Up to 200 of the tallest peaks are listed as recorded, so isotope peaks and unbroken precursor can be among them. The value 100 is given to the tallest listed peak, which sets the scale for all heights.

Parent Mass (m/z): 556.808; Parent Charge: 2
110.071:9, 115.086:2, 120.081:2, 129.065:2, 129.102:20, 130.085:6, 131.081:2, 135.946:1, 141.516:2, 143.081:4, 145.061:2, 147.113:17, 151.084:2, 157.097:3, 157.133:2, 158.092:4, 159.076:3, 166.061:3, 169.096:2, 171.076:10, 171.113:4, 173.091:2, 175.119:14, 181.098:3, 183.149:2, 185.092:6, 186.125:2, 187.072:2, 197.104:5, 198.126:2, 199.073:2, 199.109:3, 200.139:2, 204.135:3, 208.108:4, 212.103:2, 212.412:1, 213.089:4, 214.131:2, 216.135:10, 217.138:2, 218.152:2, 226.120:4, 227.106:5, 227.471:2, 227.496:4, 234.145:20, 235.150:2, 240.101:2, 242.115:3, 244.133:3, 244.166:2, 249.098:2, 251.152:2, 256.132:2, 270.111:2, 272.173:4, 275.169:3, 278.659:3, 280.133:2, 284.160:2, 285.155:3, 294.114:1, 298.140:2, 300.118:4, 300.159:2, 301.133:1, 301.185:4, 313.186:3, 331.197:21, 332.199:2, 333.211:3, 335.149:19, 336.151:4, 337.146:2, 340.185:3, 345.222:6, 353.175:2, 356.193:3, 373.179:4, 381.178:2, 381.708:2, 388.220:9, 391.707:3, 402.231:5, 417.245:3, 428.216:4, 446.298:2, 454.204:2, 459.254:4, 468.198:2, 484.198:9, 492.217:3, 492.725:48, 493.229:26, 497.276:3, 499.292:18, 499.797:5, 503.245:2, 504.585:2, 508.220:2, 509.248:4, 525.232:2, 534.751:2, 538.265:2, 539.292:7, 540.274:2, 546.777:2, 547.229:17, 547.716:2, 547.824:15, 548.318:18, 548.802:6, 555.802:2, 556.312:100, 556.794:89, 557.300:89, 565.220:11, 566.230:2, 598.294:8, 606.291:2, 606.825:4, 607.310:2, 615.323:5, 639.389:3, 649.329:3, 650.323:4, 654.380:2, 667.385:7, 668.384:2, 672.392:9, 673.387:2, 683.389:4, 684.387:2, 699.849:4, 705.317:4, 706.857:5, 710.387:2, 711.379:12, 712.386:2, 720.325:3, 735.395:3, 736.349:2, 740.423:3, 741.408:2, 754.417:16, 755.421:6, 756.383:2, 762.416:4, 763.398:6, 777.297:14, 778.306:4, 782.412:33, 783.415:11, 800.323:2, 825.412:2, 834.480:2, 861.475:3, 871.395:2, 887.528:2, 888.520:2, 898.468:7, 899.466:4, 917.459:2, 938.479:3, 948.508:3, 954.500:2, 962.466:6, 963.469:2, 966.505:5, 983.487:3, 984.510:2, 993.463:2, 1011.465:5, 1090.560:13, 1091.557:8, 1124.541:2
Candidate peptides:
  DTRPGAIAPSK (firm)
Calculated monoisotopic mass: 1111.5986 Da; Matched intensity: 22%; Bonds covered: 7 of 10; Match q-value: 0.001; Measured neutral mass: 1111.601 Da
Peaks accounted for: 782.412 = b8; 331.197 = y3; 129.102 = y1-H2O; 234.145 = y2; 499.292 = y10^2; 147.113 = y1; 754.417 = a8; 711.379 = b7; 783.415 = b8 isotope; 216.135 = y2-H2O; 598.294 = b6; 755.421 = a8 isotope; 130.085 = y1-NH3; 402.231 = y4; 499.797 = y10^2 isotope; 966.505 = b10; 373.179 = b3; 226.120 = internal PGA; 509.248 = b5-H2O; 740.423 = y8; 313.186 = y3-H2O; 356.193 = b7^2; 391.707 = b8^2; 712.386 = b7 isotope; 199.073 = b2-H2O; 332.199 = y3 isotope; 235.150 = y2 isotope; 217.138 = y2-H2O isotope

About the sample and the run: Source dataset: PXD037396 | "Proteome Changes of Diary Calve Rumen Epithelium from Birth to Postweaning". The specimen is from Bos taurus. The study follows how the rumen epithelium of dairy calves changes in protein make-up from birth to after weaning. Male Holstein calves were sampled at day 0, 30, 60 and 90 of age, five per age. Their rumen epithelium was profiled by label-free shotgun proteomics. The sample: strain: Holstein; material: rumen epithelium. enzyme=trypsin. Peptides were fragmented with HCD and the spectra were recorded on Q Exactive HF.